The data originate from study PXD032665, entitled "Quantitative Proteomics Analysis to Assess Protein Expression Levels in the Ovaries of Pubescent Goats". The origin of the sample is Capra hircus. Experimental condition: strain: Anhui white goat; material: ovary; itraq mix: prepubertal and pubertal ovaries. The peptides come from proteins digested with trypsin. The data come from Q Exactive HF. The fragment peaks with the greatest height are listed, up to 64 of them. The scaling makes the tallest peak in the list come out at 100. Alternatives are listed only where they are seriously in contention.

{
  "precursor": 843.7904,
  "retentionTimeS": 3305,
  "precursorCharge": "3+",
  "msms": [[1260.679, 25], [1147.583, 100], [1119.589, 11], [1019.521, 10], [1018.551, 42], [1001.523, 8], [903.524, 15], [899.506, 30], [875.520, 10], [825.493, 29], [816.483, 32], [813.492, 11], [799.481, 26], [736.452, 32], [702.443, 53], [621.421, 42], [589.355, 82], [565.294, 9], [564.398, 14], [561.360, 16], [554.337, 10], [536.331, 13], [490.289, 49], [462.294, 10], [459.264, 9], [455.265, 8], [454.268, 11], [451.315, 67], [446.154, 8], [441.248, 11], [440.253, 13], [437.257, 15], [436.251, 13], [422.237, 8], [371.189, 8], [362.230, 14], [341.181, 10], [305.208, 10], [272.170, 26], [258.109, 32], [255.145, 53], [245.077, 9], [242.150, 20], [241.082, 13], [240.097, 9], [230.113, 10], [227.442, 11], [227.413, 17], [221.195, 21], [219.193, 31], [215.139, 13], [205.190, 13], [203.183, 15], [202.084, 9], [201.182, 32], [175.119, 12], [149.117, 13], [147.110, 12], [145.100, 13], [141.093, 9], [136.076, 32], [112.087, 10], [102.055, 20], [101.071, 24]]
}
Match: (+304.21)-GQVLNSDELQELYDGLK(+304.21), 0.99
Modified residues: an iTRAQ 8-plex tag on the N-terminus and an iTRAQ 8-plex tag on K17
Molecular formula: C97[13C]14H181N27[15N]2O37
Theoretical neutral mass: 2528.3584 Da
Error: -3.5 ppm
Explained intensity: 58%
Bonds covered: 14 of 16
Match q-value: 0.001
Residues whose order the peaks leave open: Q10-L12
Peak assignments:
101.07 Q immonium
102.06 E immonium
136.08 Y immonium
242.15 int LQ
245.08 int DE
305.21 cleaved tag
362.23 b1
371.19 int ELQ
441.25 y5-H2O^2
451.32 y1
462.29 a2
490.29 b2
561.36 a3
564.40 y2
589.36 b3
621.42 y3
702.44 b4
736.45 y4
816.48 b5
875.52 a6
899.51 y5
903.52 b6
1001.52 b7-NH3
1018.55 b7
1119.59 a8
1147.58 b8
1260.68 b9